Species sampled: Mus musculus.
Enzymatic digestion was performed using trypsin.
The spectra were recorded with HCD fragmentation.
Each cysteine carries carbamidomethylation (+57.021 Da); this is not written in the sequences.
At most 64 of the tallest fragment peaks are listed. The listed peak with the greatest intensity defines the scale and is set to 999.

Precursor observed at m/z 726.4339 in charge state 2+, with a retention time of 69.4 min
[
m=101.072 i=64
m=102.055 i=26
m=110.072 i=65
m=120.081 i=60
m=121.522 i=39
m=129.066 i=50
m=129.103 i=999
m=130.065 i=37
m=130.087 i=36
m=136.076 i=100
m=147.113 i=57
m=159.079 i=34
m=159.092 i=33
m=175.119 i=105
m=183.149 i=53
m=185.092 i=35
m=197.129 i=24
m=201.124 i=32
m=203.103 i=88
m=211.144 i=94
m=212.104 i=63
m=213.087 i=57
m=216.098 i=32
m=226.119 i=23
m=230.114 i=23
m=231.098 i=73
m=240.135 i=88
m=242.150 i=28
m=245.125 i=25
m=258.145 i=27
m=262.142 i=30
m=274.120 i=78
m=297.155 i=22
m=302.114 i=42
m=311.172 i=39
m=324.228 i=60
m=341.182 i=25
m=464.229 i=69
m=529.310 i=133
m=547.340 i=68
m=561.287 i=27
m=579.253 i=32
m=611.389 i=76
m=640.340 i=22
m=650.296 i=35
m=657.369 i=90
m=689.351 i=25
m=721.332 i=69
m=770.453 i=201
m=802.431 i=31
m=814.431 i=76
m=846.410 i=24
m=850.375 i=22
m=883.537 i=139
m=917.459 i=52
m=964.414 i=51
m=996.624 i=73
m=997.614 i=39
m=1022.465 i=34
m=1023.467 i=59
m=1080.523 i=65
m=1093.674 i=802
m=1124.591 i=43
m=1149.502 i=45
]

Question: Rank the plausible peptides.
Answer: {"TEKPLILQPLGSR": 0.99}

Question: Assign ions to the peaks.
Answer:
| m/z | ion |
|---|---|
| 175.119 | y1 |
| 529.310 | y5 |
| 657.369 | y6 |
| 770.453 | y7 |
| 883.537 | y8 |
| 996.624 | y9 |
| 1093.674 | y10 |
| 547.340 | y10^2+ |
| 611.389 | y11^2+ |
| 231.098 | b2 |
| 245.125 | y2-NH3 |
| 640.340 | y6-NH3 |
| 213.087 | b2-H2O |
| 341.182 | b3-H2O |
| 203.103 | a2 |
| 240.135 | int LGS-H2O |
| 258.145 | int LGS |
| 324.228 | int PLI |
| 101.072 | Q immonium |
| 102.055 | E immonium |
Likely interfering peptide: TGSQYDIQDAIDK/2 at m/z 727.34, with y1 147.113, y2 262.142, y5 561.287, y6 689.351, y7 802.431, y8 917.459, y9 1080.523